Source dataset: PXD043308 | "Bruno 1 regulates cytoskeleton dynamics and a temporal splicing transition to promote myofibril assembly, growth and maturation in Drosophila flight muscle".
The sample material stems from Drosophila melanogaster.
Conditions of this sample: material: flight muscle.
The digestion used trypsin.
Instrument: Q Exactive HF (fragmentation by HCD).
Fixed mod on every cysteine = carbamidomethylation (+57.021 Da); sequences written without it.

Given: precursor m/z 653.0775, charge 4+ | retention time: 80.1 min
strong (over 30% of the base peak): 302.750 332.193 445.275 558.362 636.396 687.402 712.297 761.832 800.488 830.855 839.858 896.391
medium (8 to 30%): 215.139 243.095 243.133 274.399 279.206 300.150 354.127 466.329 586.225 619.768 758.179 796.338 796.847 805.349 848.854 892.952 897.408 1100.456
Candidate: AFDHDGAGSIEHADVSSILEILGQK
Conf.: 0.90
Formula: C113H177N31O40 | Mass error: +1.5 ppm | Matched intensity: 67% | Bonds covered: 11 of 24 | Source protein: RH03361p (TpnC4, Q8SZM6) | Location: 20-44 | Protein's organism: Drosophila melanogaster | Neutral mass: 2608.281 Da | Residues the ladder does not order: A1-D5, G6-E11, H12-D14, G23-K25
Identified fragments:
  332.193 y3 +GQK
  445.275 y4 +L
  558.362 y5 +I
  687.402 y6 +E
  800.488 y7 +L
  586.225 b5
  1100.456 b11
  712.297 b14++ +HAD
  761.832 b15++ +V
  805.349 b16++ +S
  848.854 b17++ +S
  796.338 b16-H2O++
  839.858 b17-H2O++
  896.391 b18-H2O++
  215.139 internal-IE-CO
  243.133 internal-IE